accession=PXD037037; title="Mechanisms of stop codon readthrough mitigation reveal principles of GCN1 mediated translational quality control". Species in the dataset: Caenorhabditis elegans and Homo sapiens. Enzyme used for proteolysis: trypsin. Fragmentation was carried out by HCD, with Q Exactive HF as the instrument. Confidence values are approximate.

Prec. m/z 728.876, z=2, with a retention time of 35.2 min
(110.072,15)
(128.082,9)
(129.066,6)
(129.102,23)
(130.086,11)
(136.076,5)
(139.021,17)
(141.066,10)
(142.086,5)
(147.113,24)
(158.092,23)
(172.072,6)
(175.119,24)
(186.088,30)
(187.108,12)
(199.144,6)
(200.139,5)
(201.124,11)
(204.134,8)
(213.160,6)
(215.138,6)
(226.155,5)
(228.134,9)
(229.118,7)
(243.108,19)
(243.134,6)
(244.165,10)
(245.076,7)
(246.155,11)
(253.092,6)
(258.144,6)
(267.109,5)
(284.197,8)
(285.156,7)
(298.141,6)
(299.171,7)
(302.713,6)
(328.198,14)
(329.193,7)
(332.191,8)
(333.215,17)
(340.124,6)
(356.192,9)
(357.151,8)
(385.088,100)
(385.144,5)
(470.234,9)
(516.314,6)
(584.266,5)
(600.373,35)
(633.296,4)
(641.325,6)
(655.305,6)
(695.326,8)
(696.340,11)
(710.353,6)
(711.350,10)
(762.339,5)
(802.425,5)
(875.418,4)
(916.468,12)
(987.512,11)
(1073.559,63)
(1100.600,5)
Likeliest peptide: NAGNLANSDPAVK(+58.01)K
Estimated confidence: moderate
Close rivals: nothing close
Precursor neutral mass: 1455.737 Da
Annotation:
(110.072,15) unassigned
(128.082,9) unassigned
(129.066,6) unassigned
(129.102,23) y1-H2O
(130.086,11) y1-NH3
(136.076,5) unassigned
(139.021,17) unassigned
(141.066,10) unassigned
(142.086,5) unassigned
(147.113,24) y1
(158.092,23) a2
(172.072,6) unassigned
(175.119,24) unassigned
(186.088,30) b2
(187.108,12) unassigned
(199.144,6) unassigned
(200.139,5) unassigned
(201.124,11) unassigned
(204.134,8) unassigned
(213.160,6) unassigned
(215.138,6) unassigned
(226.155,5) unassigned
(228.134,9) unassigned
(229.118,7) unassigned
(243.108,19) b3
(243.134,6) unassigned
(244.165,10) unassigned
(245.076,7) unassigned
(246.155,11) unassigned
(253.092,6) unassigned
(258.144,6) unassigned
(267.109,5) unassigned
(284.197,8) unassigned
(285.156,7) internal GNL
(298.141,6) unassigned
(299.171,7) internal NLA
(302.713,6) unassigned
(328.198,14) unassigned
(329.193,7) unassigned
(332.191,8) unassigned
(333.215,17) y2
(340.124,6) b4-NH3
(356.192,9) internal AGNL
(357.151,8) b4
(385.088,100) unassigned
(385.144,5) unassigned
(470.234,9) b5
(516.314,6) unassigned
(584.266,5) unassigned
(600.373,35) y5
(633.296,4) unassigned
(641.325,6) unassigned
(655.305,6) b7
(695.326,8) unassigned
(696.340,11) unassigned
(710.353,6) unassigned
(711.350,10) unassigned
(762.339,5) unassigned
(802.425,5) y7
(875.418,4) unassigned
(916.468,12) y8
(987.512,11) y9
(1073.559,63) unassigned
(1100.600,5) y10